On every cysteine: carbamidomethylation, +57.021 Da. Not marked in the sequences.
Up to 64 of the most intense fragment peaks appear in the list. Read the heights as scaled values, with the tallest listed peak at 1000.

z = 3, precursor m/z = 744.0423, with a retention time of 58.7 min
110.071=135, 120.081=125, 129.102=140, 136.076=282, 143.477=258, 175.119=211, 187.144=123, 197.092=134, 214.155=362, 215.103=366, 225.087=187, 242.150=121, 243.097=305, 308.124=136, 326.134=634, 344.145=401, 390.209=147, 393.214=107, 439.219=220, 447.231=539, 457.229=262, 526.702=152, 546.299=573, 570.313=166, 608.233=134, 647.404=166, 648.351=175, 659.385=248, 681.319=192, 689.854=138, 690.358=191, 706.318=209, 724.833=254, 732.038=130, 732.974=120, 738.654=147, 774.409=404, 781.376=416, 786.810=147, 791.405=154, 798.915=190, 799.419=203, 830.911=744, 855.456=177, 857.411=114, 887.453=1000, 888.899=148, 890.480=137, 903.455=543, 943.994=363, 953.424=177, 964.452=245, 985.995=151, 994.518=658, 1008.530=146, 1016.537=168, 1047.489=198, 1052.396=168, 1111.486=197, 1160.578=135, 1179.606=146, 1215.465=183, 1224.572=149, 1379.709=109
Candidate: [Delta:H(2)C(2)]-ESTILVLSHLM[Oxidation]SNDMIQTR
How sure: 0.80
Competing matches: [Delta:H(2)C(2)]-ESTILVLSHLMSNDM[Oxidation]IQTR (0.10)
Neutral mass: 2229.105 Da
Ions assigned, assuming the first: imm(H) at 110.071 | y1 at 175.119 | int IQ-CO at 214.155 | a2 at 215.103 | b2-H2O at 225.087 | int IQ at 242.150 | b2 at 243.097 | b3-H2O at 326.134 | b3 at 344.145 | b4 at 457.229 | b5 at 570.313 | y5 at 648.351 | y11^2 at 681.319 | y12^2 at 724.833 | y13^2 at 781.376 | y14-CH4SO^2 at 798.915 | y14-CH4SO^2 M+1 at 799.419 | y14^2 at 830.911 | y15-CH4SO^2 at 855.456 | b15^2 at 857.411 | y15^2 at 887.453 | y16^2 at 943.994 | y8 at 964.452 | y17^2 at 994.518 | y9-CH4SO at 1047.489 | y9 at 1111.486 | y10-CH4SO at 1160.578 | y10 at 1224.572

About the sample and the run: The sample was sourced from Caenorhabditis elegans. The peptides come from proteins digested with trypsin. The measurements were made on Orbitrap Ascend.